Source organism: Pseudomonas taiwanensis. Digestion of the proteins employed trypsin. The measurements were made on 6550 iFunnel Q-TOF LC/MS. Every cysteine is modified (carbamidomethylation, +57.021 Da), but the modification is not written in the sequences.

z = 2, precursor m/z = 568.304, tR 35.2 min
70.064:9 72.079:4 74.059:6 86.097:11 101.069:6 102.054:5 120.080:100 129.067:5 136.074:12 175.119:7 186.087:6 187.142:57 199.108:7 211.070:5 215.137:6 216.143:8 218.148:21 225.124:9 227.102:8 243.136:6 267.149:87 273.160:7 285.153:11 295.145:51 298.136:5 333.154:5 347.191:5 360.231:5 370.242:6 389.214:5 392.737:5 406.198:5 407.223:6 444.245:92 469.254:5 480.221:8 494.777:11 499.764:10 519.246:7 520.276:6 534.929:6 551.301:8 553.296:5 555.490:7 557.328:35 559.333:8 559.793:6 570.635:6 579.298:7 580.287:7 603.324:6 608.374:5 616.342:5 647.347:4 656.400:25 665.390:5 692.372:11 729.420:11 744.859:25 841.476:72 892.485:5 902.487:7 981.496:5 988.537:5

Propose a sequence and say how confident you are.
1. FFGQVLPEAK (0.99)

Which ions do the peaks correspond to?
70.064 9 imm(P)
72.079 4 imm(V)
74.059 6 ?
86.097 11 imm(L/I)
101.069 6 ?
102.054 5 imm(E)
120.080 100 imm(F)
129.067 5 ?
136.074 12 ?
175.119 7 ?
186.087 6 int. GQ
187.142 57 ?
199.108 7 int. PE-CO
211.070 5 ?
215.137 6 ?
216.143 8 ?
218.148 21 y2
225.124 9 ?
227.102 8 int. PE
243.136 6 ?
267.149 87 a2
273.160 7 ?
285.153 11 int. GQV
295.145 51 b2
298.136 5 ?
333.154 5 int. FGQ
347.191 5 y3
360.231 5 ?
370.242 6 ?
389.214 5 ?
392.737 5 y7²⁺
406.198 5 ?
407.223 6 ?
444.245 92 y4
469.254 5 ?
480.221 8 b4
494.777 11 y9²⁺
499.764 10 ?
519.246 7 ?
520.276 6 ?
534.929 6 ?
551.301 8 ?
553.296 5 ?
555.490 7 ?
557.328 35 y5
559.333 8 ?
559.793 6 p-NH3²⁺
570.635 6 ?
579.298 7 b5
580.287 7 ?
603.324 6 ?
608.374 5 ?
616.342 5 ?
647.347 4 ?
656.400 25 y6
665.390 5 ?
692.372 11 b6
729.420 11 ?
744.859 25 ?
841.476 72 y8
892.485 5 ?
902.487 7 ?
981.496 5 ?
988.537 5 y9
Likely co-fragmented peptide: ELYLGAVVDR [z=2] - y1 175.119, y3 389.214, b3 406.198, y6 616.342, y7 729.420, y8 892.485